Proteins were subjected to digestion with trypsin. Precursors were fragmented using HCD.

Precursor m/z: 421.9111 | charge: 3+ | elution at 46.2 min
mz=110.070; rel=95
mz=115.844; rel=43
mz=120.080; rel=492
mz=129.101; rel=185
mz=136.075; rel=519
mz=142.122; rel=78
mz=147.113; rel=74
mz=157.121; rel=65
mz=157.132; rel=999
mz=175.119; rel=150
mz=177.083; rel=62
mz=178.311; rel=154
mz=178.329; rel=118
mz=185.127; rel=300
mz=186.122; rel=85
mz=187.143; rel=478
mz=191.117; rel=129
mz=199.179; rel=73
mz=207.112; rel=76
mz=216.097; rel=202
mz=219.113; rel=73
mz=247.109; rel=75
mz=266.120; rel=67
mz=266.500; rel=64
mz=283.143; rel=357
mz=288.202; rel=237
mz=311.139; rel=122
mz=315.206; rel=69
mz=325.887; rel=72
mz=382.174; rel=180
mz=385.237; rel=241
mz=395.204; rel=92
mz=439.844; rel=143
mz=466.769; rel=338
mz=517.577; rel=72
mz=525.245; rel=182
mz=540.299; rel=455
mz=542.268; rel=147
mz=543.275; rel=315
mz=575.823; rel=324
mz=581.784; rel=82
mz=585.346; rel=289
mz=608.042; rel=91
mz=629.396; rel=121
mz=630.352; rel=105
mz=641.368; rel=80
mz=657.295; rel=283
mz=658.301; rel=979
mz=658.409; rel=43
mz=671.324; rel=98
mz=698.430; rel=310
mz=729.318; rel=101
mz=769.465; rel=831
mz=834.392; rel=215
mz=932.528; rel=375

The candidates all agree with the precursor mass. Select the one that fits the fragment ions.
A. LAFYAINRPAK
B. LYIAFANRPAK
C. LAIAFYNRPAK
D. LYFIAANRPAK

(A)
A count of matched b and y ions gives 11 for A, 4 for B, 6 for C and 4 for D.

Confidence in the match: 0.99
Fragment assignments:
  120.080 imm. F
  129.101 y1-H2O
  136.075 imm. Y
  147.113 y1
  157.132 a2
  185.127 b2
  191.117 internal AF-CO
  219.113 internal AF
  283.143 internal FY-CO
  311.139 internal FY
  315.206 y3
  382.174 internal AFY
  385.237 y7++
  466.769 y8++
  540.299 y9++
  575.823 y10++
  585.346 y5
  698.430 y6
  769.465 y7
  932.528 y8